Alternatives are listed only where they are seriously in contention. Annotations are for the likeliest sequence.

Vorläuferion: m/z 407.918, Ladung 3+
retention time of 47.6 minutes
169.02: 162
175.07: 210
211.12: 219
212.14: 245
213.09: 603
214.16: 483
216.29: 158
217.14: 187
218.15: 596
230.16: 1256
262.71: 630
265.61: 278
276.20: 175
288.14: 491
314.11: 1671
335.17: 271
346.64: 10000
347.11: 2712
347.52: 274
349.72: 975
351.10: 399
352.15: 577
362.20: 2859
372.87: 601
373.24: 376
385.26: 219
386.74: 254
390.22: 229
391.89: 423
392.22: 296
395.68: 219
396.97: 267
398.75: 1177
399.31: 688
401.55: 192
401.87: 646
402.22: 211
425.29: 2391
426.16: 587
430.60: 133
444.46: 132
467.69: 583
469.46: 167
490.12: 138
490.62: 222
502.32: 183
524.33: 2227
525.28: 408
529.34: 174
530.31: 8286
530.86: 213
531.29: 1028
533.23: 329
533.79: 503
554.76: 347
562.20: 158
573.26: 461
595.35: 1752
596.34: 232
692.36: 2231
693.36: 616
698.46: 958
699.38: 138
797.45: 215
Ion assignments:
y1	175.07
b2++	230.16
y4++	262.71
y2	288.14
b4++	314.11
y6++	346.64
b5++	349.72
b1	362.20
b6++	399.31
y3	425.29
y3 iso1	426.16
y4	524.33
y4 iso1	525.28
b3	530.31
y5	595.35
y5 iso1	596.34
y6	692.36
y6 iso1	693.36
b5	698.46
b5 iso1	699.38
b6	797.45
Putative IDs:
1. (tmtpro)-GPAPAVHLR (0.99)
Modified residues: a TMTpro tag on the N-terminus
Molecular formula: C49[13C]7H93N15[15N]2O13
Theoretical neutral mass: 1220.7314 Da
Intensity explained: 69%
Bonds covered: 8 of 8
Protein: Uncharacterized protein (KY5_5700, A0A291QGN4)
Taxon: Streptomyces formicae
Observed mass: 1220.732 Da
Order taken from the database: none

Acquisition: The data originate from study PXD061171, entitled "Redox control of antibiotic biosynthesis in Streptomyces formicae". The sample derives from Streptomyces formicae. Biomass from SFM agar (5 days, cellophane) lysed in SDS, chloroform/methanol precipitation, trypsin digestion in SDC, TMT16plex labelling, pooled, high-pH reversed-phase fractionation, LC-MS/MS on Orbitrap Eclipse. The sample: material: whole-cell biomass; medium: SFM agar; time: 5 days growth. Digested with trypsin. Measured on Orbitrap Eclipse (CID). Fragment m/z values are accurate only to about 0.5.